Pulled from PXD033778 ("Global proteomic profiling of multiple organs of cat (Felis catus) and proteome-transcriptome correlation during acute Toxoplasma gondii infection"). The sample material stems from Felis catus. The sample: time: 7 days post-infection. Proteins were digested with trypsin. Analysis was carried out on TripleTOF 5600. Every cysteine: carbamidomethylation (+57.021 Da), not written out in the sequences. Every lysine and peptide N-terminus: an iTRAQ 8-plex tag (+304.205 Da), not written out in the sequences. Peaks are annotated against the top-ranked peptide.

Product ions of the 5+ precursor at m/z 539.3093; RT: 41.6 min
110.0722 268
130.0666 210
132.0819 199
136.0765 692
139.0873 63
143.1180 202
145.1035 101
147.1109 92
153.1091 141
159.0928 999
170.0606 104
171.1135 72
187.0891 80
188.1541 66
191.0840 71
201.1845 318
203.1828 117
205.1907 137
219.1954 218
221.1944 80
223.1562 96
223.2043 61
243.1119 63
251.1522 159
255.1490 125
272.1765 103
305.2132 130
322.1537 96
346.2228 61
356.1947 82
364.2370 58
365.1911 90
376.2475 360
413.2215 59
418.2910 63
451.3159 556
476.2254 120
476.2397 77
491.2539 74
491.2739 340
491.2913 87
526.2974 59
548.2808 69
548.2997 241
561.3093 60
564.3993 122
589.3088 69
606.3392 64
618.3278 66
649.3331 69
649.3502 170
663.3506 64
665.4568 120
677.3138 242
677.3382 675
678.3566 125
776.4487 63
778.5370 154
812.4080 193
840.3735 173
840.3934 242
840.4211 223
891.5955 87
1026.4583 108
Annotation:
- 451.3159: y1
- 564.3993: y2
- 778.5370: y4
- 376.2475: b1
- 491.2739: b2
- 548.2997: b3
- 677.3382: b4
- 840.3934: b5
- 812.4080: a5
- 143.1180: internal LG-CO
- 171.1135: internal LG
- 365.1911: internal NLH
- 110.0722: Imm-H
- 136.0765: Imm-Y
- 159.0928: Imm-W
- 305.2132: whole tag
Sequence: ADGEYWLGLQNLHLLTLK
Confidence: 99%
Modified residues: only the fixed ones
Precursor error: -4.0 ppm
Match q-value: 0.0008
Protein match: Fibrinogen C-terminal domain-containing protein (MFAP4, A0ABI8A1L0)
Organism: Felis catus
Measured neutral mass: 2691.510 Da
Residues the ladder does not order: W6-L14, L15-T16